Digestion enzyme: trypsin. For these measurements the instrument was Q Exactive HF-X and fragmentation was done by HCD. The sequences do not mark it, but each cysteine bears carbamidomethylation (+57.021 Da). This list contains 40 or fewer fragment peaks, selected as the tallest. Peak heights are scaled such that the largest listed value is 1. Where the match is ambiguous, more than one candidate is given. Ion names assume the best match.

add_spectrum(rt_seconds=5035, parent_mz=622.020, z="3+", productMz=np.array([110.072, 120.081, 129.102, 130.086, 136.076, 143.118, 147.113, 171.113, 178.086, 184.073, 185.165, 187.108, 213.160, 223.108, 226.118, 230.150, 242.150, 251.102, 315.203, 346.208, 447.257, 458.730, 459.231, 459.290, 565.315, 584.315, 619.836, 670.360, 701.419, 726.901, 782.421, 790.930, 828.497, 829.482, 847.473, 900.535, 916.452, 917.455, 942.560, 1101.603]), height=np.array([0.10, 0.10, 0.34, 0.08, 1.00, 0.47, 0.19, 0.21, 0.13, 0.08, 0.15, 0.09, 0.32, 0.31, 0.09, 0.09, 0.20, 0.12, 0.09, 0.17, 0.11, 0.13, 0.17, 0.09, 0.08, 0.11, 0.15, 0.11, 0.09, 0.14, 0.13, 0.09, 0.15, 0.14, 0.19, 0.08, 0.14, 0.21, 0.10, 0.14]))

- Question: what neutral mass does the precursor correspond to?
  1863.038 Da, from (m/z − 1.00728) × 3.

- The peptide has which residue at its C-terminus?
  K, lysine.

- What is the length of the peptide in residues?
  A total of 17 residues.

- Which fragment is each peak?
  147.113: y1
346.208: y3
447.257: y4
584.315: y5
1101.603: y10
619.836: y11^2
670.360: y12^2
726.901: y13^2
790.930: y14^2
847.473: y15^2
565.315: y15^3
171.113: b2
129.102: y1-H2O
130.086: y1-NH3
782.421: y14-NH3^2
143.118: a2
110.072: imm H
120.081: imm F

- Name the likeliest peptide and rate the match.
  GILQITHGLSFLHTQAK
Est. probability: 99%